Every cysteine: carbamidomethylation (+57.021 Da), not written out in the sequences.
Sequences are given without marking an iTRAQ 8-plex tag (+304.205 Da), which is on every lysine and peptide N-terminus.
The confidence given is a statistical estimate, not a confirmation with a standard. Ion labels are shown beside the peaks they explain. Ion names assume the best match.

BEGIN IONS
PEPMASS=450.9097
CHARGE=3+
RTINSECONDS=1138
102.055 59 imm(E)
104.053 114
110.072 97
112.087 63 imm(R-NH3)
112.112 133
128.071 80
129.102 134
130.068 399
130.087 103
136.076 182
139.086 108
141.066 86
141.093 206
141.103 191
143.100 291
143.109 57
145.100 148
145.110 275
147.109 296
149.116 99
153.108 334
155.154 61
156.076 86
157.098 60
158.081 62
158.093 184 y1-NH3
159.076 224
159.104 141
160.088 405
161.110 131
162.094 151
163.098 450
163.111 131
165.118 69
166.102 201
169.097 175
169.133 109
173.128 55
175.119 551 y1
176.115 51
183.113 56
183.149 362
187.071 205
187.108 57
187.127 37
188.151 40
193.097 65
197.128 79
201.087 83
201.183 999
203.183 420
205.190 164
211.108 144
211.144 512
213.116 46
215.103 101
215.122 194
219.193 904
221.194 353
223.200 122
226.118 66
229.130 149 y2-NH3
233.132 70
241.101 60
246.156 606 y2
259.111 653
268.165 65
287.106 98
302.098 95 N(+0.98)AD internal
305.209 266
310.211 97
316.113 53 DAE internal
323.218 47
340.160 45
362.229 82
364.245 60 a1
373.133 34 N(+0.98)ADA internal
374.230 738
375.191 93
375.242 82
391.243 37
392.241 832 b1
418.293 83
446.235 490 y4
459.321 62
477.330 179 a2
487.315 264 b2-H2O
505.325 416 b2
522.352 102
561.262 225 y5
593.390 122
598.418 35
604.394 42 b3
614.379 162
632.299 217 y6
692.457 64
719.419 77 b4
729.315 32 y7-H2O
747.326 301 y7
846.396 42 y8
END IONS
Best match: SIVN(+0.98)ADAEAR
Certainty: very strong
Modifications: deamidation on N4
Chemical formula: C49[13C]7H95N16[15N]O21
Monoisotopic mass: 1349.7094 Da
Precursor mass error: -1.5 ppm
Intensity explained: 26%
Observed mass: 1349.707 Da
Order taken from the database: A7-E8

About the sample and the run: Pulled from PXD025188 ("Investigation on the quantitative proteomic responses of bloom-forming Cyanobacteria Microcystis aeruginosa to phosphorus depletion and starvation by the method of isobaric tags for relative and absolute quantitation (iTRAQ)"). The sample derives from Microcystis aeruginosa. Experimental condition: strain: FACHB-905; material: cells; medium: BG-11 with varied phosphorus; time: 7 days; mixed conditions: phosphorus 5.4 mg/L (2 replicates), 0.054 mg/L (3 replicates), 0 mg/L (3 replicates); fraction: SCX fraction 5. The enzyme used for digestion was trypsin. Fragmentation: HCD; instrument: Q Exactive HF.